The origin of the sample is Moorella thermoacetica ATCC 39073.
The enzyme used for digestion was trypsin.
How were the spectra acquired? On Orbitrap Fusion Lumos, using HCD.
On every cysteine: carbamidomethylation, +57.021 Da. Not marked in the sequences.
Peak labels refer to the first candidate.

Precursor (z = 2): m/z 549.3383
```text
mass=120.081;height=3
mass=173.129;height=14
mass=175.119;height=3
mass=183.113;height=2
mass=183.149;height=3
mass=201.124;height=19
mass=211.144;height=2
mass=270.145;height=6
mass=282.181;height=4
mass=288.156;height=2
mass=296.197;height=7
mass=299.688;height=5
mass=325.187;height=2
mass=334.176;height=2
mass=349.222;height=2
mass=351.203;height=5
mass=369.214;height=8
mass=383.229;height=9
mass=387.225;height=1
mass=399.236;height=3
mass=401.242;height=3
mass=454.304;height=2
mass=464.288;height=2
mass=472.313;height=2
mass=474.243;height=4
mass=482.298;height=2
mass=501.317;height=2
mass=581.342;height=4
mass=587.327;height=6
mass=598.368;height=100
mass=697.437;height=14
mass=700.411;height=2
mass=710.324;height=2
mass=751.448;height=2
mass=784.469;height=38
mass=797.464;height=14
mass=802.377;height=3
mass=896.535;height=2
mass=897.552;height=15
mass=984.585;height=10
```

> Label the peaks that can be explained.
y1 +R	175.119
y4 +VQV	501.317
y5 +P	598.368
y5^2+	299.688
y6 +V	697.437
y6^2+	349.222
y7 +S	784.469
y8 +L	897.552
y9 +S	984.585
b2 +LS	201.124
b4 +LS	401.242
y5-NH3	581.342
b2-H2O	183.113
b3-H2O	296.197
b4-H2O	383.229
b5-H2O	482.298
a2	173.129
internal-SLS-H2O	270.145
internal-SLS	288.156
internal-PVQ	325.187
internal-SLSV	387.225

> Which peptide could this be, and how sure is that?
LSLSVPVQVR, probability 99%

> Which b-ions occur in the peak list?
b2 and b4.